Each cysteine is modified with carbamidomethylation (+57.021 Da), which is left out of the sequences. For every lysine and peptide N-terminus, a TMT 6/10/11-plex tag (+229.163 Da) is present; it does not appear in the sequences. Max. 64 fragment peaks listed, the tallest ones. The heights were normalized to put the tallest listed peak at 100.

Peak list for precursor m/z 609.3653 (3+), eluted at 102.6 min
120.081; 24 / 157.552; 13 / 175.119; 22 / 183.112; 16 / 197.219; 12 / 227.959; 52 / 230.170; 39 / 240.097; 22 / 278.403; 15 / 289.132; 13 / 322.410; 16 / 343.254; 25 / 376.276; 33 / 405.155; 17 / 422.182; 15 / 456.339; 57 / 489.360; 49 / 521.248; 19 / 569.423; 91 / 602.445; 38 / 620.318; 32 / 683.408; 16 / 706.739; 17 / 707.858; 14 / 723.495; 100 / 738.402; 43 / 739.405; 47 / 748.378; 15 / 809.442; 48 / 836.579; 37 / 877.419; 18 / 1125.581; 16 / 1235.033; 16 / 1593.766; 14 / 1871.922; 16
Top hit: LILPGILEQVVSCR - 99%
PTMs: only the fixed ones | Elemental formula: C79[13C]4H145N20[15N]O22S | Matched intensity: 47% | Cleavages seen: 11 of 13 | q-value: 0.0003 | Order not fixed by the main ion series: P4-G5, S12-C13
Interpreted peaks: 175.119 (y1+), 422.182 (y3+), 521.248 (y4+), 620.318 (y5+), 748.378 (y6+), 877.419 (y7+), 343.254 (b1+), 456.339 (b2+), 569.423 (b3+), 723.495 (b5+), 836.579 (b6+), 405.155 (y3-NH3+), 230.170 (intact tag)

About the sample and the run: The sample was taken from Drosophila melanogaster. Sample conditions: material: embryos; time: 18-24 h after egg laying; extract: anti-HA immunoprecipitation; mixed conditions: BRWD3-HA IP and Oregon-R control IP, 3 replicates each. The protease used was trypsin. Run on Orbitrap Fusion, fragmented with HCD.